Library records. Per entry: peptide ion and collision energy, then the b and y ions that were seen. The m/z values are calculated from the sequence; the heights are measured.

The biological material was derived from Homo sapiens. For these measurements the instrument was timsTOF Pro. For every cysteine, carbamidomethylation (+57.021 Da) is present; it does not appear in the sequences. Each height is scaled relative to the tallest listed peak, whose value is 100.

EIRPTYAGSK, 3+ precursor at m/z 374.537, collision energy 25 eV
mz[234.145]=88 y2
mz[291.166]=46 y3
mz[362.187]=72 y7^2
mz[362.203]=74 y4
mz[399.235]=71 b3
mz[440.238]=9 y8^2
mz[496.288]=100 b4
mz[525.267]=43 y5
mz[597.336]=99 b5
mz[626.314]=59 y6
mz[723.367]=96 y7
mz[760.399]=47 b6

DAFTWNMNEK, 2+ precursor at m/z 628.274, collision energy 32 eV
mz[276.155]=35 y2
mz[334.140]=27 b3
mz[390.198]=25 y3
mz[435.187]=28 b4
mz[521.239]=46 y4
mz[621.267]=28 b5
mz[635.282]=100 y5
mz[735.310]=15 b6
mz[821.361]=76 y6
mz[922.409]=45 y7
mz[1069.477]=21 y8
mz[1140.514]=18 y9

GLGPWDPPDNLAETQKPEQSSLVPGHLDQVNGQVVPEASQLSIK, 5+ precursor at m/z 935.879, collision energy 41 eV
mz[460.313]=21 y4
mz[486.772]=59 y9^2
mz[511.266]=61 b5
mz[536.306]=43 y10^2
mz[626.293]=29 b6
mz[675.404]=26 y6
mz[723.346]=22 b7
mz[746.441]=52 y7
mz[784.936]=40 y15^2
mz[875.483]=5 y8
mz[972.536]=71 y9
mz[1071.604]=44 y10
mz[1124.529]=6 b21^2
mz[1162.553]=37 b11
mz[1181.072]=100 b22^2

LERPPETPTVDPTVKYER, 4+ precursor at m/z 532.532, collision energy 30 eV
mz[347.698]=62 y5^2
mz[398.222]=100 y6^2
mz[399.235]=46 b3
mz[412.219]=42 b7^2
mz[446.748]=80 y7^2
mz[595.320]=45 y4
mz[652.846]=51 y11^2
mz[694.388]=28 y5
mz[722.383]=45 b6
mz[795.436]=75 y6
mz[823.431]=33 b7
mz[892.489]=24 y7
mz[1007.516]=14 y8
mz[1106.584]=19 y9

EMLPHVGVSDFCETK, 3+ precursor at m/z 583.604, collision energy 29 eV
mz[248.160]=19 y2
mz[261.090]=50 b2
mz[342.655]=36 y5^2
mz[374.174]=15 b3
mz[377.203]=37 y3
mz[400.168]=52 y6^2
mz[443.684]=51 y7^2
mz[493.218]=55 y8^2
mz[537.234]=100 y4
mz[608.286]=39 b5
mz[639.793]=53 y11^2
mz[684.302]=95 y5
mz[688.319]=100 y12^2
mz[744.861]=26 y13^2
mz[751.326]=25 b13^2
mz[799.329]=71 y6
mz[810.381]=26 y14^2
mz[863.444]=28 b8
mz[886.361]=79 y7
mz[985.430]=5 y8
mz[1042.451]=61 y9
mz[1065.503]=29 b10
mz[1141.519]=20 y10
mz[1212.572]=20 b11
mz[1278.578]=26 y11

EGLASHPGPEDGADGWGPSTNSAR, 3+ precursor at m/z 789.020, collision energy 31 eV
mz[366.685]=88 y7^2
mz[447.231]=100 y4
mz[548.279]=38 y5
mz[635.311]=57 y6
mz[692.336]=60 b7
mz[695.797]=73 b15^2
mz[732.363]=65 y7
mz[789.385]=56 y8
mz[837.361]=60 y17^2
mz[909.390]=40 b19^2
mz[975.453]=33 b10
mz[1032.486]=16 y10

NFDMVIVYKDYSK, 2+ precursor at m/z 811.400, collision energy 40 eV
mz[377.146]=95 b3
mz[397.208]=66 y3
mz[508.186]=78 b4
mz[640.330]=29 y5
mz[803.393]=100 y6
mz[819.407]=17 b7
mz[902.462]=35 y7
mz[1015.546]=48 y8
mz[1114.614]=41 y9

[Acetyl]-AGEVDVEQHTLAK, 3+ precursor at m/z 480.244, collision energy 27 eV
mz[331.234]=56 y3
mz[413.725]=60 y7^2
mz[432.282]=36 y4
mz[463.259]=77 y8^2
mz[504.225]=42 b9^2
mz[520.772]=37 y9^2
mz[569.341]=34 y5
mz[570.306]=33 y10^2
mz[611.291]=11 b11^2
mz[634.828]=100 y11^2
mz[663.338]=95 y12^2
mz[697.399]=29 y6
mz[826.442]=37 y7
mz[925.510]=33 y8
mz[1040.537]=14 y9
mz[1139.605]=5 y10

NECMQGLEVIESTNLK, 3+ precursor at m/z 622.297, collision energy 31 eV
mz[374.240]=52 y3
mz[404.123]=100 b3
mz[475.287]=31 y4
mz[535.164]=62 b4
mz[562.320]=58 y5
mz[663.223]=54 b5
mz[691.362]=71 y6
mz[804.446]=40 y7
mz[962.371]=26 b8